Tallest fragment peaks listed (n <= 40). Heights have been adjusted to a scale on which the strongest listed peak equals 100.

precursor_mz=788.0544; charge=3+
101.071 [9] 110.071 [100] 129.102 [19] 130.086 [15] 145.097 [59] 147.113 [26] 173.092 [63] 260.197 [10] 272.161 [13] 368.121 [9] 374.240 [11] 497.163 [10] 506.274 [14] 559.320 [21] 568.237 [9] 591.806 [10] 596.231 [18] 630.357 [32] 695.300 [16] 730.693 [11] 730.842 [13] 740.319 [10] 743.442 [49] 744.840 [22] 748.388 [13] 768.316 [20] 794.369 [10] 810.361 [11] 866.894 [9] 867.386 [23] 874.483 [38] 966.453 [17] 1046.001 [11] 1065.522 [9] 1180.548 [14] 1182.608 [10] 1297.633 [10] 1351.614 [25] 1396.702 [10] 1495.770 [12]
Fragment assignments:
y1 +K 147.113
y2 +L 260.197
y3 +N 374.240
y5 +GQ 559.320
y6 +A 630.357
y7 +L 743.442
y8 +M 874.483
y9 2+ +H 506.274
y11 +GN 1182.608
y11 2+ 591.806
y12 +D 1297.633
y13 +V 1396.702
y14 +V 1495.770
y14 2+ 748.388
y19 2+ 1046.001
y20 3+ +V 730.693
b2 +TA 173.092
b3 +V 272.161
b7 768.316
b8 +V 867.386
b9 +V 966.453
b10 +V 1065.522
b11 +D 1180.548
b13 +GN 1351.614
b14 2+ +H 744.840
b15 2+ +M 810.361
b16 2+ +L 866.894
y1-H2O 129.102
y1-NH3 130.086
a2 145.097
a7 740.319
DDH internal 368.121
EDDH internal 497.163
immonium Q 101.071
immonium H 110.071
Candidate: TAVEDDHVVVDGNHMLAGQNLK, very strong
Mass error: +1.3 ppm
Backbone bonds with an ion: 15 of 21
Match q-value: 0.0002
Order not shown by the fragments: T1-A2, E4-H7, G12-N13, G18-Q19

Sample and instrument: Digestion was done with trypsin. Fragmented by HCD.